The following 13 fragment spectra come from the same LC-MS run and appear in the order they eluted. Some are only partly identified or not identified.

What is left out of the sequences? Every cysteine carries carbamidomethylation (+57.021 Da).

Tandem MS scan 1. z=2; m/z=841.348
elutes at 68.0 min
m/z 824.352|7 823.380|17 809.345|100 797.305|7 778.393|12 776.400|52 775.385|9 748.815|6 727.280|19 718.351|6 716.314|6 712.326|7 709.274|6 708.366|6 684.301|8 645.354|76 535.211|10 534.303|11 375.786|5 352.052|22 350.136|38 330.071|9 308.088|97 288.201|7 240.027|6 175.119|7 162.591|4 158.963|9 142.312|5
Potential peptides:
1. DSFTYCCSICGRR [weak]
Neutral mass: 1680.681 Da
Interpreted peaks:
175.119: y1 +R
350.136: b3 +DSF

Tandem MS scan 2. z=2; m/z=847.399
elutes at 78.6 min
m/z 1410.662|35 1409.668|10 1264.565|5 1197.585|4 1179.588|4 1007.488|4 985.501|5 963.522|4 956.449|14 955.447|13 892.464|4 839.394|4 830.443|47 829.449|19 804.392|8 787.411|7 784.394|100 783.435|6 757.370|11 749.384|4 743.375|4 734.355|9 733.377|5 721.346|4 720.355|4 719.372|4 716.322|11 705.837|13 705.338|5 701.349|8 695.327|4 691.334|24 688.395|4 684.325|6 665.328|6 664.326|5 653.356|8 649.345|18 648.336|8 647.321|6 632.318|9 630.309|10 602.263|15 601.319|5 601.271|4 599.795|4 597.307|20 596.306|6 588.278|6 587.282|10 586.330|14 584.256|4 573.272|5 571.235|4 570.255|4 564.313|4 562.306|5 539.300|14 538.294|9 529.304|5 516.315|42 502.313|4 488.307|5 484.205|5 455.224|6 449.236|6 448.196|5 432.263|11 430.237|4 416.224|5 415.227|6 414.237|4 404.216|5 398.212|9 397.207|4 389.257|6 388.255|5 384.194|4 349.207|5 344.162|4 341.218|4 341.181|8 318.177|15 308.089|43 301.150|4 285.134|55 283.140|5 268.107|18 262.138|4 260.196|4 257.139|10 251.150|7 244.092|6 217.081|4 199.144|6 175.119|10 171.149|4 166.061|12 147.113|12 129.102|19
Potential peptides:
1. FHPDKNPNNPEAADK [strong]
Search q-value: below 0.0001
Neutral mass: 1692.783 Da
Order not fixed by the main ion series: F1-H2, P3-D4, K5-N6, P7-N9, P10-E11
Interpreted peaks:
147.113: y1 +K
262.138: y2 +D
404.216: y4 +AA
630.309: y6 +PE
955.447: y9 +PNN
1197.585: y11 +KN
1409.668: y13 +PD
705.338: y13++
285.134: b2 +FH
129.102: y1-H2O
1179.588: y11-H2O
721.346: b6-H2O
257.139: a2
956.449: y9 iso1

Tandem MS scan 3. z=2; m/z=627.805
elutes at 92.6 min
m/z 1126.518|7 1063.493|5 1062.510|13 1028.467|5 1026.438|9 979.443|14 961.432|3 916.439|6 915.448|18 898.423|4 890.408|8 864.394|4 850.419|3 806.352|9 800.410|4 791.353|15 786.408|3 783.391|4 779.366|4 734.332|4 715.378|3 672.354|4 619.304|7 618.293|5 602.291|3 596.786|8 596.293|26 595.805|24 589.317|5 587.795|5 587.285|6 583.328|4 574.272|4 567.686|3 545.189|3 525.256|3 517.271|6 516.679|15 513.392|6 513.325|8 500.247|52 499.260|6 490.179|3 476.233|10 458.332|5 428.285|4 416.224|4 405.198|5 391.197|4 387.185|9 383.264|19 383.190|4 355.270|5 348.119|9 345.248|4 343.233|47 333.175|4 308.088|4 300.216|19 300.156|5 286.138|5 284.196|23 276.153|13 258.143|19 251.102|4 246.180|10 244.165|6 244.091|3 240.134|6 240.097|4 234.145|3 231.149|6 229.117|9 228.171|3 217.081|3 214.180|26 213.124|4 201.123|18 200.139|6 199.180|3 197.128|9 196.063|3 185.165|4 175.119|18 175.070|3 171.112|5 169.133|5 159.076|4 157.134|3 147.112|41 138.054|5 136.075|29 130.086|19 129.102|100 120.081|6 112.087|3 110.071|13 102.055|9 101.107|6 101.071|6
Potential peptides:
1. KFDQM[+15.9949]LAEEK [very strong]
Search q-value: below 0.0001
Neutral mass: 1253.595 Da
Order not fixed by the main ion series: F2-D3, Q4-M5
Interpreted peaks:
147.112: y1 +K
276.153: y2 +E
405.198: y3 +E
476.233: y4 +A
589.317: y5 +L
1126.518: y9
391.197: b3 +KFD
779.366: b6 +QM[+15.9949]L
850.419: b7 +A
979.443: b8 +E
129.102: y1-H2O
130.086: y1-NH3
258.143: y2-H2O
387.185: y3-H2O
672.354: y6-CH4SO
800.410: y7-CH4SO
1062.510: y9-CH4SO
602.291: b5-CH4SO
715.378: b6-CH4SO
786.408: b7-CH4SO
961.432: b8-H2O
101.107: a1
595.805: precursor-CH4SO++
619.304: precursor-NH3++
101.071: immonium Q
102.055: immonium E
120.081: immonium F

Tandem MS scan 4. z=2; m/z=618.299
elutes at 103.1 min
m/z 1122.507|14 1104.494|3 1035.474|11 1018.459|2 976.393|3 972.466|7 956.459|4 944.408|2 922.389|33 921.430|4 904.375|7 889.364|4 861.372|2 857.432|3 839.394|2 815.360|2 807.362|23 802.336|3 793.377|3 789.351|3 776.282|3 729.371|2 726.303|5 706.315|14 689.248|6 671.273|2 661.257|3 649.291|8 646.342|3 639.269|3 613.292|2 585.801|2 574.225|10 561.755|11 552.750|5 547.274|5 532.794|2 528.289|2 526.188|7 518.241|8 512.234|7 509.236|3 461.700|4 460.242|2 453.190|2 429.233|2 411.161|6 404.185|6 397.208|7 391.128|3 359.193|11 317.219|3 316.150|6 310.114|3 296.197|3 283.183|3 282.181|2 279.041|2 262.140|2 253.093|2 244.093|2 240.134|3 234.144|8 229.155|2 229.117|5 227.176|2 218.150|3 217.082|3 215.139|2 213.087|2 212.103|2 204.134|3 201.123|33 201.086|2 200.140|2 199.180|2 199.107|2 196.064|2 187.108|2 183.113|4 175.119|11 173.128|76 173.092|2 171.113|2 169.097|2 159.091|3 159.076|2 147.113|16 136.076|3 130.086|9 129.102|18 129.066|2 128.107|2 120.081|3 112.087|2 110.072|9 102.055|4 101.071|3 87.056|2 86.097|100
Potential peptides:
1. ISIDTGHDYSK [very strong]
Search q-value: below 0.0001
Neutral mass: 1234.583 Da
Order not fixed by the main ion series: none
Interpreted peaks:
147.113: y1 +K
234.144: y2 +S
397.208: y3 +Y
512.234: y4 +D
649.291: y5 +H
706.315: y6 +G
807.362: y7 +T
404.185: y7++
922.389: y8 +D
461.700: y8++
1035.474: y9 +I
518.241: y9++
1122.507: y10 +S
561.755: y10++
201.123: b2 +IS
429.233: b4 +ID
839.394: b8
129.102: y1-H2O
130.086: y1-NH3
789.351: y7-H2O
904.375: y8-H2O
509.236: y9-H2O++
1104.494: y10-H2O
552.750: y10-H2O++
183.113: b2-H2O
296.197: b3-H2O
173.128: a2
159.076: int. TG
217.082: int. DT
229.117: int. ID
253.093: int. HD
310.114: int. GHD
411.161: int. DTGH
86.097: immonium L/I
110.072: immonium H
136.076: immonium Y
Further peaks fit a co-eluting peptide: SLDGAM[+15.9949]VSTPDK [z=2] - y2 262.140, b3 316.150, y3 359.193, y4 460.242, y5 547.274, y6 646.342, y7 793.377, y9 921.430

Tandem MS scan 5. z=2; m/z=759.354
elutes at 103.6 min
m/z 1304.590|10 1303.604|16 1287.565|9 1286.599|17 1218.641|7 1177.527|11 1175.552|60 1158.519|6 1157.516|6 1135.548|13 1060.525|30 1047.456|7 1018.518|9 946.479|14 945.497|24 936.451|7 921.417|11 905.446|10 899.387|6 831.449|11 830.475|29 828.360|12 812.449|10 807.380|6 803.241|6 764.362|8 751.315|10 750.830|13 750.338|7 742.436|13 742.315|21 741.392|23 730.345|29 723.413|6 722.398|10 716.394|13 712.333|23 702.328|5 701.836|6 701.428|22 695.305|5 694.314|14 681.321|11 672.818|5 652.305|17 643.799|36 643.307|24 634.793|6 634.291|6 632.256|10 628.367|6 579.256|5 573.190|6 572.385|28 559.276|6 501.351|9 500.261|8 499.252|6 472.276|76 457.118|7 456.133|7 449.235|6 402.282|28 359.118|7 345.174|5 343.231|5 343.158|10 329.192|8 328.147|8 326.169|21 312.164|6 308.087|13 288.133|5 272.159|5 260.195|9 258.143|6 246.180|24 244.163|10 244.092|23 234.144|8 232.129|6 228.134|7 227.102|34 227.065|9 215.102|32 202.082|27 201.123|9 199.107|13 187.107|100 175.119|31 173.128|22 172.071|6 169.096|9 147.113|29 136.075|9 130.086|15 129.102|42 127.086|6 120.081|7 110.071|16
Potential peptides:
1. DVQDDDEEAVRVK [very strong]
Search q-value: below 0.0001
Neutral mass: 1516.693 Da
Order not fixed by the main ion series: none
Interpreted peaks:
147.113: y1 +K
246.180: y2 +V
402.282: y3 +R
501.351: y4 +V
572.385: y5 +A
701.428: y6 +E
830.475: y7 +E
945.497: y8 +D
1060.525: y9 +D
1175.552: y10 +D
1303.604: y11 +Q
652.305: y11++
701.836: y12++ +V
215.102: b2 +DV
343.158: b3 +Q
129.102: y1-H2O
130.086: y1-NH3
812.449: y7-H2O
1158.519: y10-NH3
1286.599: y11-NH3
643.307: y11-H2O++
643.799: y11-NH3++
187.107: a2
750.338: precursor-H2O++
750.830: precursor-NH3++
359.118: int. QDD

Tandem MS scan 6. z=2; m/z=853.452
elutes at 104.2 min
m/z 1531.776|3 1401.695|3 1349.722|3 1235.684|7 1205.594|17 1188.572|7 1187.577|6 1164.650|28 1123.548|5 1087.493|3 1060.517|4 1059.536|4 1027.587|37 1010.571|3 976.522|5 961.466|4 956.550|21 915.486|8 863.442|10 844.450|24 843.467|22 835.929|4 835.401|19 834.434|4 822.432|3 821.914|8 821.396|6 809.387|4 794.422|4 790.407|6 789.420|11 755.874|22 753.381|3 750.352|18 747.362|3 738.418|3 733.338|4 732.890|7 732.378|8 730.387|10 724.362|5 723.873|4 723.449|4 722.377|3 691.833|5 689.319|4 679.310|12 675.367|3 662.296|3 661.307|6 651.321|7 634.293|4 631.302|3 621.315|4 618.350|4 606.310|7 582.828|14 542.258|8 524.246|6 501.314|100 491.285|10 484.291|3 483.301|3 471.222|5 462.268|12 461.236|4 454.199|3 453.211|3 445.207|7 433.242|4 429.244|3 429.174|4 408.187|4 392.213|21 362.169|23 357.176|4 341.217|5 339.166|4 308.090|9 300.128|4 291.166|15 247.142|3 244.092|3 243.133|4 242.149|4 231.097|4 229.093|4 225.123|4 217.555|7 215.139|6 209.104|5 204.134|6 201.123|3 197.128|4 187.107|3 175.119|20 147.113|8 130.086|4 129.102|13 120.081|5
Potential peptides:
1. EINNAHAILNDPTKR [very strong]
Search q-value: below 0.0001
Neutral mass: 1704.889 Da
Order not fixed by the main ion series: E1-I2, N10-D11, P12-K14
Interpreted peaks:
175.119: y1 +R
501.314: y4 +PTK
730.387: y6 +ND
843.467: y7 +L
956.550: y8 +I
1027.587: y9 +A
1164.650: y10 +H
582.828: y10++
1235.684: y11 +A
618.350: y11++
1349.722: y12 +N
675.367: y12++
732.378: y13++ +N
243.133: b2 +EI
357.176: b3 +N
471.222: b4 +N
542.258: b5 +A
679.310: b6 +H
750.352: b7 +A
863.442: b8 +I
976.522: b9 +L
1205.594: b11 +ND
1531.776: b14 +PTK
483.301: y4-H2O
484.291: y4-NH3
1010.571: y9-NH3
723.873: y13-NH3++
225.123: b2-H2O
339.166: b3-H2O
453.211: b4-H2O
454.199: b4-NH3
524.246: b5-H2O
661.307: b6-H2O
662.296: b6-NH3
1187.577: b11-H2O
1188.572: b11-NH3
215.139: a2
651.321: a6
844.450: precursor-H2O++
209.104: int. AH
229.093: int. NN
300.128: int. NNA
341.217: int. ILN

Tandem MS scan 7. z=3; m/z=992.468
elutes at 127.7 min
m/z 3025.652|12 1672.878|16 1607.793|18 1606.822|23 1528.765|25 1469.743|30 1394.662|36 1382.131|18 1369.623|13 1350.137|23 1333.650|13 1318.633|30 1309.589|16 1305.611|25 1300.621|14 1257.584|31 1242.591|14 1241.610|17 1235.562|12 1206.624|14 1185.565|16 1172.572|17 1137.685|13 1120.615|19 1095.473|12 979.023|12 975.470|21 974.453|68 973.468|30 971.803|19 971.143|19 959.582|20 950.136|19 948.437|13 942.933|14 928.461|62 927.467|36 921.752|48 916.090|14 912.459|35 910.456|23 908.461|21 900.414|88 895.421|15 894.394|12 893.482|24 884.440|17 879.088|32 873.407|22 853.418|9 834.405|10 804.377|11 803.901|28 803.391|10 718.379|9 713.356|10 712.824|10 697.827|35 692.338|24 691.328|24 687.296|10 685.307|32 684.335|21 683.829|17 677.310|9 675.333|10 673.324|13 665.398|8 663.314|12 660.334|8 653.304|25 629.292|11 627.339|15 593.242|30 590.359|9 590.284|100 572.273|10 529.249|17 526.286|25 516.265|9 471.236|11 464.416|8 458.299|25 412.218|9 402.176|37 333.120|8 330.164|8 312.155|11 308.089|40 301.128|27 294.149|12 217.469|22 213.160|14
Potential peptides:
1. LVPSNIQRPDYADHPLGM[+15.9949]SESEQTM[+15.9949]K [weak]
Neutral mass: 2974.382 Da
Interpreted peaks:
294.149: y2 +M[+15.9949]K
1369.623: y12
685.307: y12++
1382.131: y24++
921.752: y24+++
213.160: b2 +LV
1120.615: b10
1469.743: b13 +YAD
1606.822: b14 +H
803.901: b14++
675.333: y6-CH4SO
804.377: y7-CH4SO
1095.473: y10-CH4SO
1305.611: y12-CH4SO
653.304: y12-CH4SO++
928.461: b17-H2O++
971.143: precursor-CH4SO+++

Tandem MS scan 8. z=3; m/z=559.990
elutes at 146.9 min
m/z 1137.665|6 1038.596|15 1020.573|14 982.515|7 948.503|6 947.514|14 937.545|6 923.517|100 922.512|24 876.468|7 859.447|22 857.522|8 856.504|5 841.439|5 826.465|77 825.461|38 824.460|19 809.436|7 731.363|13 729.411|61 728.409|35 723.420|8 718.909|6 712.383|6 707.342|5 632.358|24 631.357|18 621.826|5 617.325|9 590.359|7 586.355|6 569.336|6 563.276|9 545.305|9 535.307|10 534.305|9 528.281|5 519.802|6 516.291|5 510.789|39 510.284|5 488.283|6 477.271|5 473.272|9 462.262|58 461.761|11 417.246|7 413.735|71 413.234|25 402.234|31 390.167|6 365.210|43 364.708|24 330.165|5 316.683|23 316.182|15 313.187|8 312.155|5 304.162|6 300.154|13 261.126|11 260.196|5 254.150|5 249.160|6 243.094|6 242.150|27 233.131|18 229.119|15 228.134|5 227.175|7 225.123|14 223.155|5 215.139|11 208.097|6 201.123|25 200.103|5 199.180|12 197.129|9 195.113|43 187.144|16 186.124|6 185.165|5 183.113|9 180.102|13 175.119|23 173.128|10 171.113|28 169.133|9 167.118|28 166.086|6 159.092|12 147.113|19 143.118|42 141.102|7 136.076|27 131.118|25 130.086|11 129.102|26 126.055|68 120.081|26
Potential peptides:
1. IQAVEVTITHLAPGTK [strong]
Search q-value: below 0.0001
Neutral mass: 1676.948 Da
Order not fixed by the main ion series: I1-Q2, V4-E5, P13-T15
Interpreted peaks:
147.113: y1 +K
402.234: y4 +PGT
473.272: y5 +A
586.355: y6 +L
723.420: y7 +H
824.460: y8 +T
937.545: y9 +I
1038.596: y10 +T
519.802: y10++
1137.665: y11 +V
569.336: y11++
718.909: y14++ +AVE
242.150: b2 +IQ
313.187: b3 +A
129.102: y1-H2O
130.086: y1-NH3
228.134: y5-H2O++
1020.573: y10-H2O
510.789: y10-H2O++
225.123: b2-NH3

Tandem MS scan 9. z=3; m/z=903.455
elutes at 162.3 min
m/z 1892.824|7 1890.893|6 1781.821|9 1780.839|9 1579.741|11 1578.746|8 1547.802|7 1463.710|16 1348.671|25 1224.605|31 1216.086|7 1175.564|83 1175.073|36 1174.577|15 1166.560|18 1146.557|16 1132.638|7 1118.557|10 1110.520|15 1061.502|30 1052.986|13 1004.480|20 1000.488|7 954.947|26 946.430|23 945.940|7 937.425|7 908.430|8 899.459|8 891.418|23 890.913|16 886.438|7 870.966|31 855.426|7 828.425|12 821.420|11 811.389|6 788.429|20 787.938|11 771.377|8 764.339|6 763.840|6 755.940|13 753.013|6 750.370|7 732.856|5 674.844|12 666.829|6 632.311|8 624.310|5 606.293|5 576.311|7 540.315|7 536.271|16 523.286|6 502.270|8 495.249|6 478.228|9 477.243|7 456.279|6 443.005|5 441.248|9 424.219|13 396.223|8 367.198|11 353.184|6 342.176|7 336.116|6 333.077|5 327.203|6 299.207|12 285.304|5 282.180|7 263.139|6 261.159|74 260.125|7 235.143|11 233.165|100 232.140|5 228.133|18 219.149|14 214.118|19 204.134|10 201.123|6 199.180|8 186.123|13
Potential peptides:
1. LFVGGLNVQTTDDGLRNHFEQYGK [very strong]
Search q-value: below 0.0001
Neutral mass: 2707.343 Da
Order not fixed by the main ion series: L1-F2, G5-L6, G14-N17, G23-K24
Interpreted peaks:
204.134: y2 +GK
367.198: y3 +Y
495.249: y4 +Q
624.310: y5 +E
771.377: y6 +F
908.430: y7 +H
1348.671: y11
674.844: y11++
1463.710: y12 +D
1578.746: y13 +D
1780.839: y15 +TT
890.913: y15++
954.947: y16++ +Q
1004.480: y17++ +V
1061.502: y18++ +N
1146.557: y20++ +GL
1175.073: y21++ +G
1224.605: y22++ +V
261.159: b2 +LF
186.123: y2-H2O
477.243: y4-H2O
478.228: y4-NH3
606.293: y5-H2O
1890.893: y16-H2O
945.940: y16-H2O++
946.430: y16-NH3++
1052.986: y18-NH3++
1166.560: y21-NH3++
1216.086: y22-NH3++
233.165: a2
214.118: int. NV
228.133: int. LN
327.203: int. LNV
342.176: int. NVQ
891.418: y15++ iso1
1579.741: y13 iso1

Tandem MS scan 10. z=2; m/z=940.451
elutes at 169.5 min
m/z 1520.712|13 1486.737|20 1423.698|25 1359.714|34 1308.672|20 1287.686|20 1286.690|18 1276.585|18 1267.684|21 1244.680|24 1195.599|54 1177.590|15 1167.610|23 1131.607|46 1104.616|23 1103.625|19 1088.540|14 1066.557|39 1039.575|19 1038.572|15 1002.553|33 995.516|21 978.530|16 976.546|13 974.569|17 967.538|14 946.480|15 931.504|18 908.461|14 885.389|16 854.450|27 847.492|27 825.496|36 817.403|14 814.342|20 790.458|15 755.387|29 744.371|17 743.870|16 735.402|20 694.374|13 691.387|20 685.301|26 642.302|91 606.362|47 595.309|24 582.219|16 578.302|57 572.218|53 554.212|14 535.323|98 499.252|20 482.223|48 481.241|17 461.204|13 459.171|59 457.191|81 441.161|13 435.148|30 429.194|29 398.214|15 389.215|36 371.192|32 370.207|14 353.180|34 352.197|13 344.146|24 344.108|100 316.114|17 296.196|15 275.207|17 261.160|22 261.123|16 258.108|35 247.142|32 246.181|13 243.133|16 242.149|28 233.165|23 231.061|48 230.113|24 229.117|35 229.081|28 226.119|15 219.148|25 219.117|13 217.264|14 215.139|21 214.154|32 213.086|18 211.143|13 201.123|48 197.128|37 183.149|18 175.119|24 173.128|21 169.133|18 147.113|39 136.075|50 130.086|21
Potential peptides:
1. [+42.0106]-ADDLDIEAM[+15.9949]LEAPYKK [very strong]
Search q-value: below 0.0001
Neutral mass: 1878.887 Da
Order not fixed by the main ion series: A1-D2, M9-L10, P13-Y14
Interpreted peaks:
147.113: y1 +K
275.207: y2 +K
535.323: y4 +PY
606.362: y5 +A
735.402: y6 +E
995.516: y8 +M[+15.9949]L
1066.557: y9 +A
1195.599: y10 +E
1308.672: y11 +I
1423.698: y12 +D
229.081: b2 +[+42.0106]-AD
344.108: b3 +D
457.191: b4 +L
572.218: b5 +D
685.301: b6 +I
814.342: b7 +E
885.389: b8 +A
130.086: y1-NH3
1002.553: y9-CH4SO
1131.607: y10-CH4SO
1177.590: y10-H2O
1244.680: y11-CH4SO
1359.714: y12-CH4SO
817.403: y14-H2O++
554.212: b5-H2O
316.114: a3
429.194: a4
344.146: int. DDL
389.215: int. PYK
459.171: int. DDLD
461.204: int. IEAM[+15.9949]
136.075: immonium Y

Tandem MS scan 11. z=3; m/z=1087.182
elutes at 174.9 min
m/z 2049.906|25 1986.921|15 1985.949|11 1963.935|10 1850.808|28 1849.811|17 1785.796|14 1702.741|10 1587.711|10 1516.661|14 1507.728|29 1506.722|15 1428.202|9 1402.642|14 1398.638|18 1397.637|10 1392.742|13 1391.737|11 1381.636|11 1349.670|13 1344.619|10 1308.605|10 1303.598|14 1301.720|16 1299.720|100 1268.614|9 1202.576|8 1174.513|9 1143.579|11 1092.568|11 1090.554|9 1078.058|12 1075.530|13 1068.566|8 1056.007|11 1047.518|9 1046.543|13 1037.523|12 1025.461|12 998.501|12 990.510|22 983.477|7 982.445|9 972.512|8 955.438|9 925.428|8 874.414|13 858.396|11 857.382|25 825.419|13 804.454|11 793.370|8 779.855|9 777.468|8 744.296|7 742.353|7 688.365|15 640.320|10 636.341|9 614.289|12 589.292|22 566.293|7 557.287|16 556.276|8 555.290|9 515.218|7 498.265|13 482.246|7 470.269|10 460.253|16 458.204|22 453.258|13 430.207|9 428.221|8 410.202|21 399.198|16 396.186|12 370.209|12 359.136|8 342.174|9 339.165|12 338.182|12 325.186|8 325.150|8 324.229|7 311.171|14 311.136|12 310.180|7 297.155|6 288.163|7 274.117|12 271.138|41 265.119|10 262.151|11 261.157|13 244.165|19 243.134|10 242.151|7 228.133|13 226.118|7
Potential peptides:
1. AAQAGVGVGDWVVSIFDANAEEM[+15.9949]THVEAQNK [very strong]
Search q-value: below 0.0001
Neutral mass: 3258.524 Da
Order not fixed by the main ion series: A1-Q3, G9-V13, S14-I15, A20-T24, A28-Q29, N30-K31
Interpreted peaks:
261.157: y2 +NK
460.253: y4 +AQ
589.292: y5 +E
688.365: y6 +V
825.419: y7 +H
1402.642: y12
1516.661: y13 +N
1587.711: y14 +A
1702.741: y15 +D
1849.811: y16 +F
2049.906: y18 +SI
1025.461: y18++
1303.598: y23++
1381.636: y25++ +GV
271.138: b3 +AAQ
342.174: b4 +A
399.198: b5 +G
498.265: b6 +V
555.290: b7 +G
1785.796: y16-CH4SO
1344.619: y24-NH3++
325.150: b4-NH3
636.341: b8-H2O
1392.742: b15-H2O
470.269: a6
228.133: int. AGV
338.182: int. THV
359.136: int. GDW
458.204: int. VGDW
1850.808: y16 iso1

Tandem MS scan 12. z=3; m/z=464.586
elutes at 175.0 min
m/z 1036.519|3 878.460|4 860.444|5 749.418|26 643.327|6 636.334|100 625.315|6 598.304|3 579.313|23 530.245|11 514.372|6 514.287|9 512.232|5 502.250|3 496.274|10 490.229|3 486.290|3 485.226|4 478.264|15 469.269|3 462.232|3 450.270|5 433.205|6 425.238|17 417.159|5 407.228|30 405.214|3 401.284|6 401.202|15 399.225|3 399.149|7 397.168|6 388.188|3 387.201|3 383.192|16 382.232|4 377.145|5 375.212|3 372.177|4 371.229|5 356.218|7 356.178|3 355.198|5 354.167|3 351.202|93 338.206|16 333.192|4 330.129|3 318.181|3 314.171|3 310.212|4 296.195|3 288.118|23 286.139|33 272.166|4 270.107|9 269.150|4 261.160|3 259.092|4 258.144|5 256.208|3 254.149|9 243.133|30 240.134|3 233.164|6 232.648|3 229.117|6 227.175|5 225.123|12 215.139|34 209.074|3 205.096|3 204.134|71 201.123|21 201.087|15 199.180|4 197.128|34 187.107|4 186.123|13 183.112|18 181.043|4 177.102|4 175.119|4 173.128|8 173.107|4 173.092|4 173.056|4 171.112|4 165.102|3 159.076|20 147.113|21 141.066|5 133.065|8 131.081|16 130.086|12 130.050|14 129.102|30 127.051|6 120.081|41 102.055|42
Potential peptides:
1. ELLSAELGDIFGK [very strong]
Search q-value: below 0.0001
Neutral mass: 1390.736 Da
Order not fixed by the main ion series: E1-L2, S4-A5
Interpreted peaks:
147.113: y1 +K
204.134: y2 +G
351.202: y3 +F
232.648: y4++ +I
579.313: y5 +D
636.334: y6 +G
749.418: y7 +L
375.212: y7++
878.460: y8 +E
243.133: b2 +EL
356.218: b3 +L
514.287: b5 +SA
643.327: b6 +E
129.102: y1-H2O
130.086: y1-NH3
186.123: y2-H2O
187.107: y2-NH3
333.192: y3-H2O
860.444: y8-H2O
225.123: b2-H2O
338.206: b3-H2O
425.238: b4-H2O
496.274: b5-H2O
625.315: b6-H2O
102.055: a1
215.139: a2
486.290: a5
131.081: int. SA-CO
141.066: int. SA-H2O
159.076: int. SA
171.112: int. LG
173.056: int. GD
173.092: int. AE-CO
173.128: int. LS-CO
177.102: int. FG-CO
183.112: int. LS-H2O
199.180: int. LL-CO
201.087: int. AE
201.123: int. LS
205.096: int. FG
227.175: int. LL
229.117: int. DI
233.164: int. IF-CO
261.160: int. IF
270.107: int. SAE-H2O
286.139: int. LGD
288.118: int. SAE
314.171: int. AEL
318.181: int. IFG
399.225: int. LGDI
401.202: int. LSAE
433.205: int. GDIF
120.081: immonium F

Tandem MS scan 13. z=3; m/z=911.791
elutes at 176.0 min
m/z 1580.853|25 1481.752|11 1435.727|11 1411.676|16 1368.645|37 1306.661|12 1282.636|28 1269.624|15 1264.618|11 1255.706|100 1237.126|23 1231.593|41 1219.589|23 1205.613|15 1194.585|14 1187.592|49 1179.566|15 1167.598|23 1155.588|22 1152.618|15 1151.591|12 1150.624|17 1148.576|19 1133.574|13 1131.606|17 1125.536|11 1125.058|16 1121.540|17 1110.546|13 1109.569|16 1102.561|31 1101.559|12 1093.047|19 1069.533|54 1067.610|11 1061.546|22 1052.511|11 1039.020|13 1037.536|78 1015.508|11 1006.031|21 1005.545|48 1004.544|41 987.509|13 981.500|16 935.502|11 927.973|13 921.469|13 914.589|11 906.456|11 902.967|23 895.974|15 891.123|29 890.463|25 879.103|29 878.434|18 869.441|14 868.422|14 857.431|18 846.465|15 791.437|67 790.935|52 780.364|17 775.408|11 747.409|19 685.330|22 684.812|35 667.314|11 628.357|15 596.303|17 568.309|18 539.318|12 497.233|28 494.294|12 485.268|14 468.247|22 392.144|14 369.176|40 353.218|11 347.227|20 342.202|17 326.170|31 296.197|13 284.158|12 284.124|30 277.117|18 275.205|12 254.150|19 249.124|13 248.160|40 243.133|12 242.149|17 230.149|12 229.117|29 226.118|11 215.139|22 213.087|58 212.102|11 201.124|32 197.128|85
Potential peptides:
1. VPVGDQPADIEAQIRDM[+15.9949]LM[+15.9949]QFVTK [strong]
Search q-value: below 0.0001
Neutral mass: 2732.351 Da
Order not fixed by the main ion series: V1-P2, P7-D9, I10-E11, A12-Q20, T23-K24
Interpreted peaks:
248.160: y2 +TK
347.227: y3 +V
494.294: y4 +F
927.973: y15++
1069.533: y18++ +PAD
1133.574: y19++ +Q
1219.589: y21++ +GD
197.128: b2 +VP
296.197: b3 +V
353.218: b4 +G
468.247: b5 +D
596.303: b6 +Q
1121.540: b11
230.149: y2-H2O
1282.636: y10-H2O
895.974: y15-CH4SO++
1037.536: y18-CH4SO++
1101.559: y19-CH4SO++
1125.058: y19-NH3++
1187.592: y21-CH4SO++
568.309: a6
890.463: precursor-CH4SO+++

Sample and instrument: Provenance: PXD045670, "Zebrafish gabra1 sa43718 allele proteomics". Organism(s): Danio rerio. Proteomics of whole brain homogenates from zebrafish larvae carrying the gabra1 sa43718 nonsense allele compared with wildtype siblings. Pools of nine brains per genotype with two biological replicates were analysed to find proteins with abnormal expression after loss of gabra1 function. Sample conditions: material: whole brain homogenate. The proteins had been digested by trypsin. The peptides were measured on Q Exactive.